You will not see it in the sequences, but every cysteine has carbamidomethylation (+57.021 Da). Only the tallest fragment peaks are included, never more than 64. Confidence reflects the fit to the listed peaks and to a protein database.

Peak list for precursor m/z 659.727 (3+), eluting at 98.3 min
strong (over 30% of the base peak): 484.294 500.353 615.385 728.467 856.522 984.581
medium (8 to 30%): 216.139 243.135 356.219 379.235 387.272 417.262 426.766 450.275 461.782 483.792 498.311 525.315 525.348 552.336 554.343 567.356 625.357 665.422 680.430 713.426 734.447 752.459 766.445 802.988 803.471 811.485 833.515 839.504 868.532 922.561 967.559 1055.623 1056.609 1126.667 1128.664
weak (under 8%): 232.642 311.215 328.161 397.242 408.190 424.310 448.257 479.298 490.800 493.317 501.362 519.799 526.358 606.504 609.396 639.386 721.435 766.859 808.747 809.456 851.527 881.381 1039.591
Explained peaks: y3 +VLR (387.272), y4 +I (500.353), y5 +D (615.385), y6 +I (728.467), y7 +Q (856.522), y8 +Q (984.581), y9 +A (1055.623), y10 +A (1126.667), y13²⁺ +LSV (713.426), y15²⁺ +PV (811.485), b2 +IE (243.135), b3 +L (356.219), b5 +PV (552.336), b6 +L (665.422), b7 +S (752.459), b8 +V (851.527), b9 +A (922.561), y7-NH3 (839.504), y8-NH3 (967.559), y8-H2O²⁺ (483.792), y9-NH3²⁺ (519.799), b7-H2O (734.447), b8-H2O (833.515), internal AQQ (328.161), internal PVLS (397.242)
Candidates:
1) IELPVLSVAAQQIDIVLR - 0.99
Formula: C90H157N23O26; Monoisotopic mass: 1976.1670 Da; Intensity explained: 65%; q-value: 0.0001; Observed mass: 1976.159 Da; Residues the ladder does not order: I1-E2, P4-V5, V16-R18

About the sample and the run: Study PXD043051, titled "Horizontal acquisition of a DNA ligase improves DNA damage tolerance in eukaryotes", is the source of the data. The sample was prepared from Adineta vaga. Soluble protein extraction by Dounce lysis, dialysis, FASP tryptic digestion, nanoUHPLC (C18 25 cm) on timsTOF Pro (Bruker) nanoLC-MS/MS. Conditions of this sample: material: whole animal soluble protein extract. Digestion: trypsin. Source instrument: timsTOF Pro.